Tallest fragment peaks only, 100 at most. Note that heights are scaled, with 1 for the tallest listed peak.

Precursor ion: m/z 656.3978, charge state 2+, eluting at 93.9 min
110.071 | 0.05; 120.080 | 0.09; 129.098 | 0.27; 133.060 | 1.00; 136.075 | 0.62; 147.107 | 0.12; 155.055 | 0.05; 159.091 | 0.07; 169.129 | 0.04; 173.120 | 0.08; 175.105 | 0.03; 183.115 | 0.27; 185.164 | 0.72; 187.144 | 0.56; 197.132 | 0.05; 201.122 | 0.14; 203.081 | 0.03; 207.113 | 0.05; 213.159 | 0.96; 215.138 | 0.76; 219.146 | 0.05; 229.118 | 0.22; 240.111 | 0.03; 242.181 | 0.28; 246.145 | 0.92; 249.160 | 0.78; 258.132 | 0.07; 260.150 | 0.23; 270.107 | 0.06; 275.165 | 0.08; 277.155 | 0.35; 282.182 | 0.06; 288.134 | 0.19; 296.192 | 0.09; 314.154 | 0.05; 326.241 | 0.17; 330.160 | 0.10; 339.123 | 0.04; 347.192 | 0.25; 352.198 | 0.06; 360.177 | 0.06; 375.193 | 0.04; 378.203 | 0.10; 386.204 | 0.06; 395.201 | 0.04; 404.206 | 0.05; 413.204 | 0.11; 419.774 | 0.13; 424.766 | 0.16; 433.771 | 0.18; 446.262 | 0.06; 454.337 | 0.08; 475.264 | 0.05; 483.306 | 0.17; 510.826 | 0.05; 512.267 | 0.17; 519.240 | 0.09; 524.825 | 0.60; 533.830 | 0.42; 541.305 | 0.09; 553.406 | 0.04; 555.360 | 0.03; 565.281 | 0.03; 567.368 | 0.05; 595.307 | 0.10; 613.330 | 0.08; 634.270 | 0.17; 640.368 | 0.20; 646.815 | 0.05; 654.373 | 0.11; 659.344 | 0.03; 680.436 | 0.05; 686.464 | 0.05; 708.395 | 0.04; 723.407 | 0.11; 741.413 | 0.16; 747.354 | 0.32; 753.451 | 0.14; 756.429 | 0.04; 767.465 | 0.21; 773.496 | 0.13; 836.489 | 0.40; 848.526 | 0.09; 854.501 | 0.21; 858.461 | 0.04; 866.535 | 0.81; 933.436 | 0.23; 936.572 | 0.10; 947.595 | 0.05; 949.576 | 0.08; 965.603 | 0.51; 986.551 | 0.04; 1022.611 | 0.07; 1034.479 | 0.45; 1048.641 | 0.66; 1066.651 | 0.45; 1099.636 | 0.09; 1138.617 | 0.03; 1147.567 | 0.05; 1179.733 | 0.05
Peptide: IVIKPESVVTLN
P(correct): 99%
Mods: none
Molecular formula: C60H106N14O18
Calculated mass: 1310.7810 Da
Explained intensity: 54%
Bonds covered: 9 of 11
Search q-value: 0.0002
Protein match: DNA-directed RNA polymerase (HPBE_LOCUS15579, A0A183G2N6)
Neutral mass: 1310.781 Da
Labelled peaks:
133.060	y1
213.159	b2
246.145	y2
866.535	b8
215.138	TL internal
185.164	a2
1048.641	b10-18
524.825	b10-18^2+
187.144	TL-28 internal
965.603	b9
1066.651	b10
533.830	b10^2+
347.192	y3
229.118	y2-17
767.465	b7
433.771	b8^2+
483.306	b9^2+
326.241	b3
424.766	b8-18^2+
201.122	VT internal
413.204	PESV internal
848.526	b8-18
1099.636	y10
454.337	b4
446.262	y4
1179.733	b11
680.436	b6
947.595	b9-18
986.551	y9
858.461	y8

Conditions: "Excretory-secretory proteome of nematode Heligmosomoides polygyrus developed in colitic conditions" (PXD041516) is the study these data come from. Source organism: Heligmosomoides polygyrus bakeri. Experimental condition: material: excretory-secretory products; time: L4 stage (6 days post infection). Digestion protease: trypsin. The spectra were recorded on LTQ Orbitrap Elite.